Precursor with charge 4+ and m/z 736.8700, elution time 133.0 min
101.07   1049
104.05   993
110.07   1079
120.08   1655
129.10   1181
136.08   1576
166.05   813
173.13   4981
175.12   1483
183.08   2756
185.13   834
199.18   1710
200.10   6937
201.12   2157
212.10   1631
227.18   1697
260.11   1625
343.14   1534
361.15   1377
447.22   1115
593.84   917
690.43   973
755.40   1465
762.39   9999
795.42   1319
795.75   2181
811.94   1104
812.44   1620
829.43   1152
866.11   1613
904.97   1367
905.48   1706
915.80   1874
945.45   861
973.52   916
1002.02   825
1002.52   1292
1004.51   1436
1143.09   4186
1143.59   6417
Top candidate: AQMQTVPN[Deamidated]AGHWIHADRPQDFIAAIR
Confidence in the match: 40%
Other contenders: AQMQ[Deamidated]TVPNAGHWIHADRPQDFIAAIR - 40%; AQMQTVPNAGHWIHADRPQDFIAAIR picked at isotope +1 - 5%
Peak assignments for the first candidate: 175.12: y1 | 690.43: y6 | 593.84: y10^2 | 755.40: y13^2 | 811.94: y14^2 | 904.97: y15^2 | 973.52: y16^2 | 1002.02: y17^2 | 1143.59: y20^2 | 795.75: y21^3 | 829.43: y22^3 | 915.80: y24^3 | 200.10: b2 | 183.08: b2-NH3 | 173.13: int(TV-CO) | 185.13: int(IA) | 201.12: int(TV) | 260.11: int(QM) | 343.14: int(MQT-H2O) | 361.15: int(MQT) | 447.22: int(DFIA) | 101.07: imm Q | 104.05: imm M | 110.07: imm H | 120.08: imm F | 812.44: y14^2 13C | 905.48: y15^2 13C | 1002.52: y17^2 13C

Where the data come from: The sample was taken from Homo sapiens. Sample details: material: prostate tissue, formalin-fixed paraffin-embedded; method: Super-SILAC spike-in standard, SAX fractionation, Q Exactive; extract: whole cell protein extract, FASP digest. Proteins were subjected to digestion with trypsin. MS/MS fragmentation: HCD.